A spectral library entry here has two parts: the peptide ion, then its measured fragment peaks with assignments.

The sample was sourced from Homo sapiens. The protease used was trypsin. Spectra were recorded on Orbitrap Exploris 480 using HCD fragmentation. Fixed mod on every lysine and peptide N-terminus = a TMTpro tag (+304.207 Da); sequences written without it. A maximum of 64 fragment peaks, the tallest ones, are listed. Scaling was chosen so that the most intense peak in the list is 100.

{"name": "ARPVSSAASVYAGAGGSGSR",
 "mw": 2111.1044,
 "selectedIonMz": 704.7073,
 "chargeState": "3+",
 "Mz": [112.0870,113.0708,115.0867,136.0758,145.0609,157.1085,158.0925,169.1336,175.1190,207.1130,230.1703,233.1802,245.1245,292.1297,302.1458,305.2146,306.6932,376.2520,389.1784,451.3198,463.2259,473.2933,487.2910,503.2201,508.8124,515.3256,520.2473,522.8095,551.3205,552.3280,557.3199,566.3254,591.2835,591.3409,601.8611,606.8543,615.8596,631.2779,648.3058,697.3901,711.4481,719.3430,732.9092,882.4057,967.9797,969.9896,975.9876,976.4904,978.9987,981.4743,1016.6151,1044.6110,1068.5059,1103.6476,1113.6389,1131.6437,1139.5431,1202.7175,1211.5707,1230.7113,1253.7740,1297.6157,1384.6472,1580.7671],
 "intensity": [22,8,16,100,9,8,29,12,61,13,21,10,11,10,14,18,9,9,9,12,8,11,15,13,14,21,35,31,10,22,22,76,18,12,11,14,30,14,83,18,11,96,11,96,13,14,12,51,66,20,12,8,23,23,10,29,15,34,8,15,10,11,17,38],
 "annotation": ["imm. R-NH3","","","imm. Y","internal GS","y1-H2O","y1-NH3","","y1","","","","y2-NH3","internal YAG","y3-NH3","tag ion","b3-NH3++","b1","y4-NH3","","y5","","b7++","y6-NH3","","b2-NH3","y6","b8++","","","b9-H2O++","b9++","y7","","","b10-H2O++","b10++","y8-NH3","y8","b11++","b4-NH3","y9","b12++","y10","","","","","","y11","a8","b8","y12","a9","b9-H2O","b9","y13","a10","","b10","","y15","y16","y18"]}
Chance of being right: 0.99

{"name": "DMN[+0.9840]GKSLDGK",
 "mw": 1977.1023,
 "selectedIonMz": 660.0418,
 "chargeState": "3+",
 "Mz": [110.0714,120.0808,136.0759,159.0917,173.1497,175.1190,179.1699,196.1445,197.1285,214.1548,230.1702,232.1769,233.1804,305.2145,323.2250,348.2567,376.2517,388.2880,420.2414,451.3199,459.2632,490.3312,508.3412,523.2873,534.3271,551.2821,569.2900,580.3626,623.3687,656.9083,666.3087,723.3318,735.8914,736.4535,740.3583,805.4743,823.4858,908.9865,909.4858,909.9908,911.4935,995.4929,1051.5391,1083.6486,1151.6759,1152.6724,1155.6837,1156.6899,1157.6891,1309.6340,1310.6410,1313.6505,1314.6542,1315.6559,1639.8263,1645.8411,1649.8577,1651.8618,1655.8352,1657.8401,1661.8558,1663.8588,1665.8671,1667.8732],
 "intensity": [33,7,10,10,12,24,9,8,7,7,100,19,42,71,16,9,7,34,61,44,10,7,96,8,8,15,9,12,30,19,72,8,13,15,9,20,26,8,14,17,20,8,8,7,10,25,14,17,22,10,15,11,15,17,13,7,8,7,14,23,10,22,20,29],
 "annotation": ["","","","","","","","","","","","","","tag ion","","","","","b1","y1","","y2-H2O","y2","a2","","b2","","","y3","y7++","b3","b4","b8++","y4","","y5-H2O","y5","","","","","","","","","","","","","","","","","","","","","","","","","","",""]}
Chance of being right: 0.99

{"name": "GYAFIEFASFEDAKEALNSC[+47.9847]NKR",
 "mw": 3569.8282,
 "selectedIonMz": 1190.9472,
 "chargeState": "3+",
 "Mz": [112.0507,120.0809,121.6172,135.8651,150.8307,175.1191,181.1467,214.6074,226.6649,230.1705,233.1805,235.0494,262.0716,266.5482,278.1482,281.1106,305.2148,334.2417,361.2356,362.2360,388.2887,406.4106,427.6735,497.3043,525.2982,568.3415,590.3942,596.3356,607.4207,633.3853,704.4371,715.4105,721.4642,743.4048,770.1059,856.4882,872.4590,957.4597,959.4926,985.5308,1073.5341,1132.5975,1193.6282,1204.6388,1270.3436,1419.7201,1609.1813,1682.8097,1699.0740,1859.1904,2115.8977,2388.5388,2389.7134,2468.9487,2525.1975,2665.5874],
 "intensity": [16,32,11,13,10,86,9,10,31,51,20,9,11,9,9,11,54,12,21,34,46,11,12,21,32,11,14,57,74,12,28,28,93,100,10,44,29,11,27,66,16,20,11,16,14,16,11,15,11,11,15,13,11,22,13,13],
 "annotation": ["","imm. F","","","","y1","","","","","","","","","","","tag ion","a1","y3++","b1","","","","a2","b2","a3","y2-NH3","b3","y2","internal AKE","y3-NH3","a4","y3","b4","","b5","y4","","y5","b6","y6","b7","","","","b10-H2O","","","","","","","","","",""]}
Chance of being right: 0.90

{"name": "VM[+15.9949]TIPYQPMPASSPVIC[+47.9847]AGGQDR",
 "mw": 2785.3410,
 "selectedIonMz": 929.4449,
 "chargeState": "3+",
 "Mz": [110.0714,120.0809,136.0759,141.1024,153.1023,169.0973,169.1338,175.1190,181.0975,185.0923,197.1286,201.1057,213.0873,227.1029,229.1008,230.1701,233.1285,233.1807,256.1290,261.1234,276.1625,278.1500,290.1463,292.1290,305.2147,317.6815,325.1509,343.1611,360.2263,376.2875,388.2882,389.1822,404.2830,418.2046,418.2988,451.3204,475.2259,487.3203,515.2205,532.2474,539.2806,551.3183,586.2592,588.3675,603.2844,608.3397,624.3703,634.3554,652.3657,659.3463,672.3076,673.4562,701.4521,721.4227,737.4541,747.4399,754.2783,765.4500,772.4315,877.4603,1001.5405,1025.5691,1063.4896,1153.6211],
 "intensity": [19,12,25,5,11,7,5,39,5,5,7,11,5,7,7,12,30,5,6,22,6,13,18,6,19,6,8,6,8,9,5,28,31,15,4,10,27,5,6,89,5,16,6,11,100,5,5,18,53,4,6,10,22,5,14,9,16,60,5,5,5,6,7,7],
 "annotation": ["","","imm. Y","internal PA-CO","","internal PA","internal PV-CO","y1","","internal SP","internal PV","internal PM-CO","","","internal PM","","internal PY-CO","","internal PAS","internal PY","","","y2","internal YQ","tag ion","","","internal PASS","","a1","","internal PYQ","b1","y3","","","y4","b2-CH4SO","y5-NH3","y5","internal PASSPV","b2","y6-NH3","b3-CH4SO","y6","","a3","b3-H2O","b3","","","","b4-CH4SO","","a4","b4-H2O","y7","b4","","","","b6","y10","b7"]}
Chance of being right: 0.90